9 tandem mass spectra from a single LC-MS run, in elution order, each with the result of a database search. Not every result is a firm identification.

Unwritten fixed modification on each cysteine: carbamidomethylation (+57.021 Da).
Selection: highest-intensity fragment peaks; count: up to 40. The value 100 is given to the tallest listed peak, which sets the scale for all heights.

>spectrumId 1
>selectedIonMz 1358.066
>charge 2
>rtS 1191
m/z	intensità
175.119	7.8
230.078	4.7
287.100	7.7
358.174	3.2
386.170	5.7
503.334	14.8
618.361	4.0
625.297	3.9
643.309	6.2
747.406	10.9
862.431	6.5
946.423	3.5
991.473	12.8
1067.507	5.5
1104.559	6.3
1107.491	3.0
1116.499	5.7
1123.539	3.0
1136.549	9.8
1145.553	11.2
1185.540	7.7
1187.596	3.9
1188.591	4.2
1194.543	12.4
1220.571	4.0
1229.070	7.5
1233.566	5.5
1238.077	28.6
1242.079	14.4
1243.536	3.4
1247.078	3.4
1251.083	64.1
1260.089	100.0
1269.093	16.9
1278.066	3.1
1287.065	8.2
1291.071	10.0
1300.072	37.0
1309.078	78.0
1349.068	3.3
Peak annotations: 175.119 = y1; 503.334 = y4; 618.361 = y5; 747.406 = y6; 862.431 = y7; 991.473 = y8; 1104.559 = y9; 230.078 = b2; 287.100 = b3; 386.170 = b4; 643.309 = b6; 946.423 = b9; 1187.596 = y10-H3PO4; 625.297 = b6-H2O; 358.174 = a4; 1188.591 = y10-H3PO4 13C
Proposed sequence: NDGVKESSES[Phospho]TNTT[Phospho]IEDEDTKVR picked at isotope +1
Estimated confidence: 20%
Other contenders: NDGVKESSES[Phospho]TNT[Phospho]TIEDEDTKVR picked at isotope +1, 15%; NDGVKESSEST[Phospho]NTT[Phospho]IEDEDTKVR picked at isotope +1, 10%; NDGVKESSES[Phospho]T[Phospho]NTTIEDEDTKVR picked at isotope +1, 10%
The site of the modification is ambiguous.
Neutral mass: 2714.117 Da (M+1 peak)

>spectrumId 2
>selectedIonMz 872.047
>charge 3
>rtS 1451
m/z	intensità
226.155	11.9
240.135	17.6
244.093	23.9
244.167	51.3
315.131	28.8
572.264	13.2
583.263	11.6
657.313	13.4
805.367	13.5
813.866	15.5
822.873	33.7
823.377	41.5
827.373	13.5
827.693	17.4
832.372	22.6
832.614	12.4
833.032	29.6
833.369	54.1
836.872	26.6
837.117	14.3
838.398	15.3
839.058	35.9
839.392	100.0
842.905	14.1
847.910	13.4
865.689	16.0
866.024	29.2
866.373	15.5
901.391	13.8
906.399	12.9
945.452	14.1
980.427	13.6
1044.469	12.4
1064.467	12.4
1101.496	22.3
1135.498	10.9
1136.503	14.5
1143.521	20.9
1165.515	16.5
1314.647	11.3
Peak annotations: 244.167 = y2; 945.452 = y8; 833.369 = y22+++; 244.093 = b2; 315.131 = b3; 901.391 = b8; 226.155 = y2-H2O; 1143.521 = y10-H3PO4; 572.264 = y10-H3PO4++; 657.313 = y12-H3PO4++; 980.427 = y18-H3PO4++; 1044.469 = y19-H3PO4++; 1136.503 = b21-H3PO4++; 839.058 = p-H3PO4+++; 866.024 = p-NH3+++; 839.392 = p-H3PO4+++ 13C
Proposed sequence: DQALKDDDAETGLT[Phospho]DGEEKEEPK picked at isotope +1
Estimated confidence: 90%
Formula: C103H166N27O50P; Neutral mass: 2613.119 Da (M+1 peak)

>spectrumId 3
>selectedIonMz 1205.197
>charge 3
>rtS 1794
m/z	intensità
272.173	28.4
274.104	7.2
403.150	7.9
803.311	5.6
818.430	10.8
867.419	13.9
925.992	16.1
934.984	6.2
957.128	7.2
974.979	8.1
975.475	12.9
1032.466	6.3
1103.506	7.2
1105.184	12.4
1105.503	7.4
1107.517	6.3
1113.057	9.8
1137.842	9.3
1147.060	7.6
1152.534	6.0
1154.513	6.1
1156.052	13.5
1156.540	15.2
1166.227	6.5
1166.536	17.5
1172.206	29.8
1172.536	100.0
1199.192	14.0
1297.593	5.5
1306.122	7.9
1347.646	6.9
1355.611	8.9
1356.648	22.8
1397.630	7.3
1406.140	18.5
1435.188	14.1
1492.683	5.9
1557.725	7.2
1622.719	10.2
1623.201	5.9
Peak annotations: 272.173 = y2; 867.419 = y14++; 974.979 = y16++; 274.104 = b3; 403.150 = b4; 803.311 = b8; 818.430 = y14-H3PO4++; 925.992 = y16-H3PO4++; 1152.534 = y19-H2O++; 1306.122 = y23-H3PO4++; 1356.648 = y24-H3PO4++; 1172.206 = p-H3PO4+++; 1199.192 = p-NH3+++; 975.475 = y16++ 13C; 1172.536 = p-H3PO4+++ 13C
Proposed sequence: SDAEEDGVTGSQDEEDSKPKAEEDEILNRS[Phospho]PR picked at isotope +1
Estimated confidence: 60%
Neutral mass: 3612.569 Da (M+1 peak)

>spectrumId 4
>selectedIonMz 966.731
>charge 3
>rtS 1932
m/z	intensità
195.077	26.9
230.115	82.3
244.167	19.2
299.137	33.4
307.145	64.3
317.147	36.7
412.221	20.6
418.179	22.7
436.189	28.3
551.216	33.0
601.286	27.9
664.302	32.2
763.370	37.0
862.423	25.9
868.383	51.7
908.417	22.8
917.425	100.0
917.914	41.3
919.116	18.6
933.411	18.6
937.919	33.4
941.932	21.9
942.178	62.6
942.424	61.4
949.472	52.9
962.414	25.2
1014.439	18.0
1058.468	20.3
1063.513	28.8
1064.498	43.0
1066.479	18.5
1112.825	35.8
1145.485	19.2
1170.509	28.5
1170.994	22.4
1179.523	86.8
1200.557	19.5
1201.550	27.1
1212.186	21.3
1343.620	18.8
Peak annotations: -
Proposed sequence: no confident match
Neutral mass: 2897.171 Da

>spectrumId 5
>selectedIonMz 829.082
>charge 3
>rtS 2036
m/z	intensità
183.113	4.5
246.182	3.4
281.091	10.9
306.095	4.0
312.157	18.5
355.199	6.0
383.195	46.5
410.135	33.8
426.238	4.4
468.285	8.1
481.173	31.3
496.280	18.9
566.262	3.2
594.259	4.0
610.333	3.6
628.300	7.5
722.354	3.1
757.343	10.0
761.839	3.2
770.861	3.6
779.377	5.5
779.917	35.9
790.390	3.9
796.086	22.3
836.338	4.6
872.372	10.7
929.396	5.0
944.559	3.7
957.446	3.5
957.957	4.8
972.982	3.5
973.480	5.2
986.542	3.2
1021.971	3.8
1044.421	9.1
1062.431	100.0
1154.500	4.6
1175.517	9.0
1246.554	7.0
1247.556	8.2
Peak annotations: -
Proposed sequence: unknown
Neutral mass: 2484.224 Da

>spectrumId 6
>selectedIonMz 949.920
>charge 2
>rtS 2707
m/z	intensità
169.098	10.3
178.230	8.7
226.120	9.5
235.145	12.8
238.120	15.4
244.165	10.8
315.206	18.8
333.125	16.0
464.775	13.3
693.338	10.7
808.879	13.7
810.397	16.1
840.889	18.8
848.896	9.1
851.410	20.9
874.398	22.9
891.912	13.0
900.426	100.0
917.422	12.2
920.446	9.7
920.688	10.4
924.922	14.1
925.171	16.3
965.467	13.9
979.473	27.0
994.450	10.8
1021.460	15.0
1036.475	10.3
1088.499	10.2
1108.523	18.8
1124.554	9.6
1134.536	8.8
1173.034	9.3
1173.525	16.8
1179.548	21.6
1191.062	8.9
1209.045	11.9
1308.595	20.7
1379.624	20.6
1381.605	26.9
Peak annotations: 244.165 = y2; 693.338 = y7; 851.410 = y9; 979.473 = y11; 1108.523 = y12; 1179.548 = y13; 1308.595 = y14; 1379.624 = y15; 808.879 = y18-H3PO4++
Proposed sequence: PSS[Phospho]PAAEAEGASASSTSSPK
Estimated confidence: 80%
Other contenders: PS[Phospho]SPAAEAEGASASSTSSPK, 10%
The site of the modification is ambiguous.
Neutral mass: 1897.825 Da

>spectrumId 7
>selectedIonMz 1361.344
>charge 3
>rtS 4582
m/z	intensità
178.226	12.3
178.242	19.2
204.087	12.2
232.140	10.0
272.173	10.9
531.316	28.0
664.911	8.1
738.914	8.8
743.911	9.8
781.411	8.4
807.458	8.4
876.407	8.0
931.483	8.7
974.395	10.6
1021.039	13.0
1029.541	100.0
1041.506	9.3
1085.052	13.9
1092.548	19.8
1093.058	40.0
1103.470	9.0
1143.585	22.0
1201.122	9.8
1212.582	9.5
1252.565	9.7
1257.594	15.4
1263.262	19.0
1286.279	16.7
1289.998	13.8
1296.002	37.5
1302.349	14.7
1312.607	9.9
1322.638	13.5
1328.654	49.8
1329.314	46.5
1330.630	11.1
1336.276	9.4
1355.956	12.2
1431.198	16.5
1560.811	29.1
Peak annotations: 232.140 = y2; 1560.811 = y15; 1092.548 = y22++; 876.407 = b7-H2O; 1252.565 = b24-NH3++; 1093.058 = y22++ 13C
Proposed sequence: RVSRS[Phospho]LDGAPIGVVDQS[Phospho]PPGEGSVPGPGVISYTTIQDGR picked at isotope +1
Estimated confidence: 20%
Other contenders: RVS[Phospho]RSLDGAPIGVVDQS[Phospho]PPGEGSVPGPGVISYTTIQDGR picked at isotope +1, 20%; RVS[Phospho]RS[Phospho]LDGAPIGVVDQSPPGEGSVPGPGVISYTTIQDGR picked at isotope +1, 5%
The site of the modification is ambiguous.
Neutral mass: 4081.010 Da (M+1 peak)

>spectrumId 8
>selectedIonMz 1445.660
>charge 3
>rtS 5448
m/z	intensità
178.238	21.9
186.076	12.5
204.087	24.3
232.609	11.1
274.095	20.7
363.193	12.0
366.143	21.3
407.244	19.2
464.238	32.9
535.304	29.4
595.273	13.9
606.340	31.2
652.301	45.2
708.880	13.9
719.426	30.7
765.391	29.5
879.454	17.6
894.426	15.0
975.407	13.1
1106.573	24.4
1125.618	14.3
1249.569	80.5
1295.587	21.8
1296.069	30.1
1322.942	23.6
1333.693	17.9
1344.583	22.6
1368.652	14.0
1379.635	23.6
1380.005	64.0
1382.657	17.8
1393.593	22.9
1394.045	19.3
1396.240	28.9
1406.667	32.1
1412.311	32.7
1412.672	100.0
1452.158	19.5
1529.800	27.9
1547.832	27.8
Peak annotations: 363.193 = y3; 464.238 = y4; 595.273 = y5; 652.301 = y6; 765.391 = y7; 894.426 = y8; 1249.569 = y11; 407.244 = b4; 535.304 = b5; 606.340 = b6; 719.426 = b7; 879.454 = b8; 1106.573 = b10; 1333.693 = b12; 1547.832 = b14; 1296.069 = y22-H3PO4++; 1344.583 = y23-H3PO4++; 708.880 = b13-H2O++; 1412.311 = p-H3PO4+++
Proposed sequence: GLVHQAICNLNITLPIYAKES[Phospho]ES[Phospho]DQEPEEEIGMTSEK picked at isotope +2
Estimated confidence: 45%
Other contenders: GLVHQAICNLNITLPIY[Phospho]AKESES[Phospho]DQEPEEEIGMTSEK picked at isotope +2, 15%; GLVHQAICNLNITLPIY[Phospho]AKES[Phospho]ESDQEPEEEIGMTSEK picked at isotope +2, 15%; GLVHQAICNLNIT[Phospho]LPIYAKESES[Phospho]DQEPEEEIGMTSEK picked at isotope +2, 10%
The site of the modification is ambiguous.
Neutral mass: 4333.958 Da (M+2 peak)

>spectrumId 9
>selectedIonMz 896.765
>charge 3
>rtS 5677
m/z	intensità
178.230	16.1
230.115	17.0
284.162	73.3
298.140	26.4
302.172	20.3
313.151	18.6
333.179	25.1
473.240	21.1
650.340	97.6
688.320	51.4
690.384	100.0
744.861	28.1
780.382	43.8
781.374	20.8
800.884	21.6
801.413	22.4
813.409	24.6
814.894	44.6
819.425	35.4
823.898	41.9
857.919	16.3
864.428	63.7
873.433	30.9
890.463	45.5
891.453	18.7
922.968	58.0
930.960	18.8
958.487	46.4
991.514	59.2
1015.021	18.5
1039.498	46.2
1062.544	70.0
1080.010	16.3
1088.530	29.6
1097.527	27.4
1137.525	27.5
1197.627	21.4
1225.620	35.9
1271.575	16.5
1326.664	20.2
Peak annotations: 650.340 = y6; 813.409 = y7; 1039.498 = y9; 1080.010 = y18++; 302.172 = b3; 1271.575 = y11-H3PO4; 800.884 = y14-H3PO4++; 930.960 = y16-H3PO4++; 284.162 = b3-H2O
Proposed sequence: STLINSLFLTDLYS[Phospho]PEYPGPSHR picked at isotope +1
Estimated confidence: 70%
Other contenders: STLIN[Deamidated]SLFLT[Phospho]DLYSPEYPGPSHR, 20%
Neutral mass: 2687.273 Da (M+1 peak)

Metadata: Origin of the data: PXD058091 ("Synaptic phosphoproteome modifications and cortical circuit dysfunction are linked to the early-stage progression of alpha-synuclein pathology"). Organism(s): Mus musculus. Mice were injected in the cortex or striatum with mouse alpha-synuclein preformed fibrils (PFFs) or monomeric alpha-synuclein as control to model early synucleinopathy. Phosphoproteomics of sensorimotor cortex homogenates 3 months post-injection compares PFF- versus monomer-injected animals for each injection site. Conditions of this sample: strain: C57; material: sensorimotor cortex homogenate; treatment: alpha-synuclein preformed fibrils; time: 3 months post-injection; extract: phosphopeptide enrichment (PolyMAC). Digestion was done with trypsin. Fragmentation: HCD; instrument: Orbitrap Fusion Lumos.